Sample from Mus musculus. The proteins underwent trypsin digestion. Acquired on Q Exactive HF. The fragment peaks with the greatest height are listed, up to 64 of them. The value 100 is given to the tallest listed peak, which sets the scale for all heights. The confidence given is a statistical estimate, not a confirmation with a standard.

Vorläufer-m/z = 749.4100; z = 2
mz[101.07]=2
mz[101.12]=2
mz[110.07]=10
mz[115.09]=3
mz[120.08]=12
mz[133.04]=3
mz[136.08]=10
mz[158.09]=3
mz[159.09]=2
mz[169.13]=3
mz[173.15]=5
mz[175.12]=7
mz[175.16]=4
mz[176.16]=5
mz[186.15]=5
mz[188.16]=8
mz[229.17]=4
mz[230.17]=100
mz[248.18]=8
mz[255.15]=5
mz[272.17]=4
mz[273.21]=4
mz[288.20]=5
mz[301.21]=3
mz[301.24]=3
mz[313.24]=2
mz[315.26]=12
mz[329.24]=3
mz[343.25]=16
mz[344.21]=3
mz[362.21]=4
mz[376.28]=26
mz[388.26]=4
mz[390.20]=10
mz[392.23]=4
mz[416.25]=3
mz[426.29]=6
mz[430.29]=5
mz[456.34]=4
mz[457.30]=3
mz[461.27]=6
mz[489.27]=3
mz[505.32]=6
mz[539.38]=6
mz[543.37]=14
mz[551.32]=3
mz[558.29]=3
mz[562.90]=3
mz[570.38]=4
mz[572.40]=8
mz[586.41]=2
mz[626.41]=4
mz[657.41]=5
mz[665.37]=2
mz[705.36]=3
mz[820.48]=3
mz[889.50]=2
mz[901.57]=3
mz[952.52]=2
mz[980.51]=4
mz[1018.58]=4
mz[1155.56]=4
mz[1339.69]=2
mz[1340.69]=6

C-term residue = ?
Arginine, symbol R.

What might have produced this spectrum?
[+229.1629]-IINSYC[+57.0215]VFPR (secure, 99%)

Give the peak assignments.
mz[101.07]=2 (?)
mz[101.12]=2 (?)
mz[110.07]=10 (?)
mz[115.09]=3 (?)
mz[120.08]=12 (immonium F)
mz[133.04]=3 (immonium C(cam))
mz[136.08]=10 (immonium Y)
mz[158.09]=3 (y1-NH3)
mz[159.09]=2 (?)
mz[169.13]=3 (?)
mz[173.15]=5 (?)
mz[175.12]=7 (y1)
mz[175.16]=4 (?)
mz[176.16]=5 (?)
mz[186.15]=5 (?)
mz[188.16]=8 (?)
mz[229.17]=4 (?)
mz[230.17]=100 (cleaved tag)
mz[248.18]=8 (?)
mz[255.15]=5 (y2-NH3)
mz[272.17]=4 (y2)
mz[273.21]=4 (?)
mz[288.20]=5 (?)
mz[301.21]=3 (?)
mz[301.24]=3 (?)
mz[313.24]=2 (?)
mz[315.26]=12 (a1)
mz[329.24]=3 (?)
mz[343.25]=16 (b1)
mz[344.21]=3 (?)
mz[362.21]=4 (?)
mz[376.28]=26 (?)
mz[388.26]=4 (?)
mz[390.20]=10 (?)
mz[392.23]=4 (?)
mz[416.25]=3 (?)
mz[426.29]=6 (?)
mz[430.29]=5 (?)
mz[456.34]=4 (b2)
mz[457.30]=3 (?)
mz[461.27]=6 (?)
mz[489.27]=3 (?)
mz[505.32]=6 (?)
mz[539.38]=6 (?)
mz[543.37]=14 (?)
mz[551.32]=3 (?)
mz[558.29]=3 (?)
mz[562.90]=3 (?)
mz[570.38]=4 (b3)
mz[572.40]=8 (?)
mz[586.41]=2 (?)
mz[626.41]=4 (?)
mz[657.41]=5 (b4)
mz[665.37]=2 (?)
mz[705.36]=3 (?)
mz[820.48]=3 (b5)
mz[889.50]=2 (?)
mz[901.57]=3 (?)
mz[952.52]=2 (a6)
mz[980.51]=4 (b6)
mz[1018.58]=4 (?)
mz[1155.56]=4 (y9)
mz[1339.69]=2 (?)
mz[1340.69]=6 (?)